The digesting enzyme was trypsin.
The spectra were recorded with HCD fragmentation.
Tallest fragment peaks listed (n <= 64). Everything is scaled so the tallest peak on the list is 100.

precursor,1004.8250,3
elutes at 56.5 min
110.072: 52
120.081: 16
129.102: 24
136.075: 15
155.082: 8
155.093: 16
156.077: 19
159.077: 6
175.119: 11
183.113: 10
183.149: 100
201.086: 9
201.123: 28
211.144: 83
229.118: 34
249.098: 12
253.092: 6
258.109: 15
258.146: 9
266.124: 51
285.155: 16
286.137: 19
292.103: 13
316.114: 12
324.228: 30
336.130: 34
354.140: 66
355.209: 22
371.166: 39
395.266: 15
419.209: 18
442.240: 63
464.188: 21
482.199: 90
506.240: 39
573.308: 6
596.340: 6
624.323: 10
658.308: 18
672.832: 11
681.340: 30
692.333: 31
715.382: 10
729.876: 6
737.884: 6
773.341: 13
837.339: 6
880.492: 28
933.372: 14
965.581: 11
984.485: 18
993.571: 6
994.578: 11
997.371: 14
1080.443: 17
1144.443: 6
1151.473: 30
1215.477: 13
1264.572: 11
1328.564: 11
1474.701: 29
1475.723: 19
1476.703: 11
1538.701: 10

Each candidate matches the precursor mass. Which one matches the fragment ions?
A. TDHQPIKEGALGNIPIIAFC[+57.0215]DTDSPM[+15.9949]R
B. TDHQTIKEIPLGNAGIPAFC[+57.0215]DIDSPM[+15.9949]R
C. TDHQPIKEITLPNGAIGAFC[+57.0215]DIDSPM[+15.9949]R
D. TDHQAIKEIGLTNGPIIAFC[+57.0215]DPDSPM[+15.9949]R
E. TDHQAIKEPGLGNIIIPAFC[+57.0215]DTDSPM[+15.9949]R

A, which is TDHQPIKEGALGNIPIIAFC[+57.0215]DTDSPM[+15.9949]R. b and y ions with a match: 15 for A, 5 for B, 6 for C, 5 for D and 13 for E.

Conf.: 99%
Peak labels: [(482.199, "b4"), (354.140, "b3"), (442.240, "y4-64"), (110.072, "Imm-H"), (506.240, "y4"), (336.130, "b3-18"), (692.333, "b6"), (681.340, "b13(2+)"), (1151.473, "y10-64"), (324.228, "internal IPI"), (1474.701, "y13-64"), (355.209, "y3-64"), (464.188, "b4-18"), (419.209, "y3"), (1080.443, "y9-64"), (285.155, "internal LGN"), (120.081, "Imm-F"), (395.266, "internal PIIA"), (258.109, "internal EGA"), (933.372, "y8-64"), (997.371, "y8"), (1215.477, "y10"), (773.341, "y7-64"), (175.119, "y1"), (672.832, "b13-17(2+)"), (1328.564, "y11"), (1538.701, "y13"), (624.323, "b12(2+)"), (737.884, "b14(2+)"), (596.340, "internal PIKEGA"), (837.339, "y7"), (1144.443, "y9")]